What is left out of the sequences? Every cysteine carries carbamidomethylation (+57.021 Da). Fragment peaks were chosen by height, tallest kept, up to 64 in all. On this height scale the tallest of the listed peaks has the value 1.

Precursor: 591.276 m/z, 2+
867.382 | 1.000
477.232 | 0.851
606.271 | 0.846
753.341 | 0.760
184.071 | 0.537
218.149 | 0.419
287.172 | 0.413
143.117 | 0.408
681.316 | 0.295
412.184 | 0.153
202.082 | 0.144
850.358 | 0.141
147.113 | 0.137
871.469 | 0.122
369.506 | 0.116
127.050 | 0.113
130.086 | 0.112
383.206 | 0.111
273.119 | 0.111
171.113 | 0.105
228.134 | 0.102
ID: GSGLNFEGSDAK [99%]
Molecular formula: C49H76N14O20; Theoretical neutral mass: 1180.5360 Da; Measured neutral mass: 1180.537 Da; Residues whose order the peaks leave open: G1-G3, G8-D10
Ion assignments:
b2-H2O	127.05
y1-NH3	130.09
internal GL-CO	143.12
y1	147.11
internal GL	171.11
b3-H2O	184.07
b3	202.08
y2	218.15
internal LN	228.13
b5-NH3	412.18
y5	477.23
y6	606.27
y7	753.34
y8-NH3	850.36
y8	867.38

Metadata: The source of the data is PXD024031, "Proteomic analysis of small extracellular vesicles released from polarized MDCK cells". Taxonomy: Canis lupus familiaris. Sample conditions: strain: MDCK; material: small extracellular vesicles (100,000 g pellet) from conditioned medium; medium: culture medium without fetal bovine serum. The peptides result from digestion with trypsin. Mass spectrometer used: Q Exactive.